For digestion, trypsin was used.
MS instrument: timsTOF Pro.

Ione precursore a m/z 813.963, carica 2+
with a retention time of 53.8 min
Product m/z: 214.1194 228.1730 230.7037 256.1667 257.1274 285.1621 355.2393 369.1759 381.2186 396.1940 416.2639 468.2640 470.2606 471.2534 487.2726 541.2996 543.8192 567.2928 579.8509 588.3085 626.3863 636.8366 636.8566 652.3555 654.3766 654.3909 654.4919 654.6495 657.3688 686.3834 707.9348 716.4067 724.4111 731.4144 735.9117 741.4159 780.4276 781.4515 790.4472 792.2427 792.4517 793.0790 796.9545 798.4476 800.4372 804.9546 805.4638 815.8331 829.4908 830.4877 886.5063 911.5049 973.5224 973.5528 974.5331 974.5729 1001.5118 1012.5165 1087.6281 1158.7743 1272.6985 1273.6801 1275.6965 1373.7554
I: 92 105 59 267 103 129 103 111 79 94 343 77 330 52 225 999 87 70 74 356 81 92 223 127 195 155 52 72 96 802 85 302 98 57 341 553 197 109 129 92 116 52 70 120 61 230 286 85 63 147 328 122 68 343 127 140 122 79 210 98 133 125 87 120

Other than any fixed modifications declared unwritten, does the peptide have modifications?
Yes. Reportable: carbamidomethylation on the N-terminus.

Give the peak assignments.
416.2639 y4
588.3085 y6
716.4067 y7
829.4908 y8
886.5063 y9
973.5528 y10
487.2726 y10 2+
543.8192 y11 2+
1272.6985 y13
636.8566 y13 2+
686.3834 y14 2+
735.9117 y15 2+
256.1667 b2
355.2393 b3
470.2606 b4
541.2996 b5
654.3766 b6
741.4159 b7
798.4476 b8
911.5049 b9
780.4276 b8-H2O
228.1730 a2
626.3863 a6
804.9546 precursor-H2O 2+
805.4638 precursor-NH3 2+

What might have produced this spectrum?
(+57.02)-VVVDALSGLKGDLAGR (good)

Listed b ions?
b2, b3, b4, b5, b6, b7, b8 and b9.

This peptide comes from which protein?
Creatine kinase U-type, mitochondrial (CKMT1, Q9TTK8), residues 190 to 205; it is shared, with other genes numbering 1.